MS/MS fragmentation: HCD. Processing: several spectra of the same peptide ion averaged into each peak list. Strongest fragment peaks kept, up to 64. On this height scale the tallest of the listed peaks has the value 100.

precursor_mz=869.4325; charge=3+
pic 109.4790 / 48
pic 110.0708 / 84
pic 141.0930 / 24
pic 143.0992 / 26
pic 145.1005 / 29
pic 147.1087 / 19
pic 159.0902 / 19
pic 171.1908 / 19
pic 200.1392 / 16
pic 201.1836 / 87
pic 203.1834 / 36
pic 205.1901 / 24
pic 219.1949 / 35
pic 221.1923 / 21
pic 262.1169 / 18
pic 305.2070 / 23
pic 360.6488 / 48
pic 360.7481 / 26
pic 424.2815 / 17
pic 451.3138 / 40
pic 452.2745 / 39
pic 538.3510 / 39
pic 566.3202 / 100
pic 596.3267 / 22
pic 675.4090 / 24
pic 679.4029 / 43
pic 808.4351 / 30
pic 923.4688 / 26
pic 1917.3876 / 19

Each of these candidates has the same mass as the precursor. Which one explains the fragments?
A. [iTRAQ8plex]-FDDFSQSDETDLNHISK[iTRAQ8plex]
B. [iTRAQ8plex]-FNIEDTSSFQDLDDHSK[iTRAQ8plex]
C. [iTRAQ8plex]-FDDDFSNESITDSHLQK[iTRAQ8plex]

B
Matched b and y fragment ions: 3 for A, 8 for B and 2 for C.

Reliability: secure, 99%
Annotation: 110.0708 imm(H); 305.2070 cleaved tag; 424.2815 a1+; 451.3138 y1+; 452.2745 b1+; 538.3510 y2+; 566.3202 b2+; 675.4090 y3+; 679.4029 b3+; 808.4351 b4+; 923.4688 b5+